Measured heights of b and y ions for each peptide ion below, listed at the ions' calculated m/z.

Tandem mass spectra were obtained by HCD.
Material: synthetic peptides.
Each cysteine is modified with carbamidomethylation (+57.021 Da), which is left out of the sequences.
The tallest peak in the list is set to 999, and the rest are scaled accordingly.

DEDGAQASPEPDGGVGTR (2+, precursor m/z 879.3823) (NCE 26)
	Peak: 175.119 / 20 y1
	Peak: 245.077 / 50 b2
	Peak: 333.188 / 70 y3
	Peak: 360.104 / 30 b3
	Peak: 417.125 / 50 b4
	Peak: 488.162 / 140 b5
	Peak: 489.278 / 30 y5
	Peak: 492.741 / 20 y10++
	Peak: 546.299 / 170 y6
	Peak: 616.221 / 130 b6
	Peak: 635.805 / 50 y13++
	Peak: 661.326 / 50 y7
	Peak: 671.323 / 20 y14++
	Peak: 687.258 / 240 b7
	Peak: 699.834 / 20 y15++
	Peak: 758.379 / 569 y8
	Peak: 774.290 / 230 b8
	Peak: 871.343 / 20 b9
	Peak: 887.422 / 30 y9
	Peak: 984.474 / 999 y10
	Peak: 1000.385 / 70 b10
	Peak: 1071.506 / 529 y11
	Peak: 1142.544 / 270 y12
	Peak: 1270.602 / 70 y13

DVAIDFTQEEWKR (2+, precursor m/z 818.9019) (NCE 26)
	Peak: 175.119 / 150 y1
	Peak: 215.103 / 400 b2
	Peak: 286.140 / 999 b3
	Peak: 303.214 / 50 y2
	Peak: 399.224 / 200 b4
	Peak: 489.293 / 100 y3
	Peak: 514.251 / 150 b5
	Peak: 562.280 / 150 y8++
	Peak: 618.336 / 100 y4
	Peak: 619.794 / 300 y9++
	Peak: 676.336 / 500 y10++
	Peak: 711.854 / 799 y11++
	Peak: 747.378 / 150 y5
	Peak: 761.388 / 200 y12++
	Peak: 875.437 / 250 y6
	Peak: 976.485 / 400 y7
	Peak: 1123.553 / 500 y8
	Peak: 1238.580 / 949 y9
	Peak: 1351.664 / 300 y10
	Peak: 1422.701 / 100 y11

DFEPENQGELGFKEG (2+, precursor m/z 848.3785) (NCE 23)
	Peak: 263.103 / 240 b2
	Peak: 333.177 / 120 y3
	Peak: 392.145 / 150 b3
	Peak: 480.245 / 40 y4
	Peak: 537.267 / 130 y5
	Peak: 650.351 / 70 y6
	Peak: 652.810 / 999 y12++
	Peak: 717.331 / 130 y13++
	Peak: 779.393 / 10 y7
	Peak: 810.862 / 20 b14++
	Peak: 836.415 / 60 y8
	Peak: 860.342 / 20 b7
	Peak: 964.473 / 20 y9
	Peak: 1046.406 / 20 b9
	Peak: 1078.516 / 40 y10
	Peak: 1159.490 / 20 b10
	Peak: 1207.559 / 10 y11
	Peak: 1304.612 / 240 y12
	Peak: 1363.580 / 10 b12

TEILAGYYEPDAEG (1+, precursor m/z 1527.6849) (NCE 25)
	Peak: 344.182 / 30 b3
	Peak: 457.266 / 30 b4
	Peak: 488.199 / 460 y5
	Peak: 528.303 / 100 b5
	Peak: 585.324 / 70 b6
	Peak: 617.241 / 150 y6
	Peak: 748.388 / 300 b7
	Peak: 780.305 / 180 y7
	Peak: 911.451 / 310 b8
	Peak: 943.368 / 100 y8
	Peak: 1000.389 / 200 y9
	Peak: 1040.494 / 999 b9
	Peak: 1071.427 / 130 y10
	Peak: 1137.546 / 20 b10
	Peak: 1184.511 / 90 y11
	Peak: 1252.573 / 30 b11
	Peak: 1297.595 / 40 y12
	Peak: 1323.610 / 130 b12
	Peak: 1452.653 / 180 b13